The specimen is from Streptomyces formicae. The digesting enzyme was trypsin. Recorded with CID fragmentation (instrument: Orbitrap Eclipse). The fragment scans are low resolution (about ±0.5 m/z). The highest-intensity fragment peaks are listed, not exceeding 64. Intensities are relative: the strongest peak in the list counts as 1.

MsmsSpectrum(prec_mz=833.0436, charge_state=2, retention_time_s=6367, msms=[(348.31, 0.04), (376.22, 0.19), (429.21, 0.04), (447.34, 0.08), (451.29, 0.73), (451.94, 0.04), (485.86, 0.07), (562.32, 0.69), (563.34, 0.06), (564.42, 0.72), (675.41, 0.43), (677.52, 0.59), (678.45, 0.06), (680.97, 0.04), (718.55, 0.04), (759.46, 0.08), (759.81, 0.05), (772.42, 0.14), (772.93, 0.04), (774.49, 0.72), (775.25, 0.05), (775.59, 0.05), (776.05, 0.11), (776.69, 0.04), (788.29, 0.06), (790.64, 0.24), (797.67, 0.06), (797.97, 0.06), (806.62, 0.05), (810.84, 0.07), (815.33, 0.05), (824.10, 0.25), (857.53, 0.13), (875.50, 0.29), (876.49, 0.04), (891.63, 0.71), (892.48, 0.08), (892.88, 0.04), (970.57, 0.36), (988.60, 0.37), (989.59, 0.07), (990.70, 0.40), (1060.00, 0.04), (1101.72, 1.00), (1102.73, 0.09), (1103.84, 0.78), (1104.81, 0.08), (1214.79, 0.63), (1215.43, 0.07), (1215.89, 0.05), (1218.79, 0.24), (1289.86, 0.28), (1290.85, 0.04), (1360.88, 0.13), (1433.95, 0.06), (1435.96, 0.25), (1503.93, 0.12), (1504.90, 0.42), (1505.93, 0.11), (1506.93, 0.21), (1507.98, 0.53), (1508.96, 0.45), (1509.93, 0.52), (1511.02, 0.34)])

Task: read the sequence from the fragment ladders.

Charge 2+ and m/z 833.0436 put the neutral mass of the precursor at 1664.073 Da.

y series from the C-terminal end, starting value H2O + H+ (19.018):
y1 451.29: +432.27 = K(+304.21)
y2 564.42: +113.13 = L/I
y3 677.52: +113.10 = L/I
y4 790.64: +113.12 = L/I
y5 891.63: +100.99 = T
y6 990.70: +99.07 = V
y7 1103.84: +113.14 = L/I
y8 1218.79: +114.95 = D
y9 1289.86: +71.07 = A
Subtract the last y ion from the whole peptide (MH+): 375.22 = A with the terminal +304.21

In the b series, reading runs from the N-terminus and begins at a proton (1.007):
b1 376.22: +375.21 = A with the terminal +304.21
b2 447.34: +71.12 = A
b3 562.32: +114.98 = D
b4 675.41: +113.09 = L/I
b5 774.49: +99.08 = V
b6 875.50: +101.01 = T
b7 988.60: +113.10 = L/I
b8 1101.72: +113.12 = L/I
b9 1214.79: +113.07 = L/I
(MH+ - H2O) less the final b ion: 432.28 = K(+304.21)

Spectrum assigned to (tmtpro)-AADLVTLLLK(tmtpro) (calc. 1664.073 Da). The masses do not tell L from I, so that choice is not read from the ladders.

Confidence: confident
Annotation: {"451.29": "y(1)", "564.42": "y(2)", "677.52": "y(3)", "790.64": "y(4)", "891.63": "y(5)", "990.70": "y(6)", "1103.84": "y(7)", "1218.79": "y(8)", "1289.86": "y(9)", "376.22": "b(1)", "447.34": "b(2)", "562.32": "b(3)", "675.41": "b(4)", "774.49": "b(5)", "875.50": "b(6)", "988.60": "b(7)", "1101.72": "b(8)", "1214.79": "b(9)", "429.21": "b(2)-H2O", "857.53": "b(6)-H2O", "970.57": "b(7)-H2O", "348.31": "a(1)", "824.10": "precursor-H2O(2+)", "563.34": "b(3) 13C", "678.45": "y(3) 13C", "876.49": "b(6) 13C", "892.48": "y(5) 13C", "989.59": "b(7) 13C", "1102.73": "b(8) 13C", "1104.81": "y(7) 13C", "1290.85": "y(9) 13C"}